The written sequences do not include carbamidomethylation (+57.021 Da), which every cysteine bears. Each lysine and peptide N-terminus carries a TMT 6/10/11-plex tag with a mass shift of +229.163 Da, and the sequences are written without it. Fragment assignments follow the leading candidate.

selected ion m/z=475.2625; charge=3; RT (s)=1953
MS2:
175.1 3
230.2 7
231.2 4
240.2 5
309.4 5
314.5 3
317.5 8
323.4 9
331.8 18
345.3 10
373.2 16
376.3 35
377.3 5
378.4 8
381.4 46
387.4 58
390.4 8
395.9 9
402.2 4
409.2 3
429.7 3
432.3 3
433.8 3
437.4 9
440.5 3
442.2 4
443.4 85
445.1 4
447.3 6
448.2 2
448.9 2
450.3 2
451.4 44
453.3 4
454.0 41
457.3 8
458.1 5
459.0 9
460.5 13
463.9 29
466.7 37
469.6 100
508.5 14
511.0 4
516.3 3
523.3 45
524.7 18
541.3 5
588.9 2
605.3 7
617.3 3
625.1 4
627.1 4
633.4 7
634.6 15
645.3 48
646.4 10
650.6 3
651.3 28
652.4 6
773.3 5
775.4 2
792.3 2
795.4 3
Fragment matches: y1 at 376.3, y2 at 523.3, y3 at 651.3, y4^2 at 390.4, y5^2 at 459.0, b2 at 508.5, b3 at 645.3, b3^2 at 323.4, b4 at 773.3, b4^2 at 387.4, b5^2 at 451.4, b6^2 at 524.7, y3-H2O at 633.4, prec-H2O^3 at 469.6, y1 13C at 377.3, b3 13C at 646.4, y3 13C at 652.4
Putative peptide: YDHQQFK
Conf.: 99%
Modifications: only the fixed ones
Chemical formula: C60[13C]8H100N14[15N]2O17
Calculated mass: 1422.7661 Da
Precursor mass error: -0.3 ppm
Backbone bonds with an ion: 5 of 6
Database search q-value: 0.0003
Organism: Homo sapiens
Residues whose order the peaks leave open: Y1-D2

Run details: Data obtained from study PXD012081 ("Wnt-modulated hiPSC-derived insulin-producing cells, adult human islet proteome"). Sample source (organism): Homo sapiens. Conditions of this sample: run type: fraction series; material: hiPSC-derived pancreatic endocrine cells and adult pancreatic islets (mixed in TMT pool); extract: basic pH reversed-phase peptide fraction. The sample was digested using trypsin. Fragmentation by CID; spectra measured on Orbitrap Fusion. Fragment tolerance: 0.5 m/z.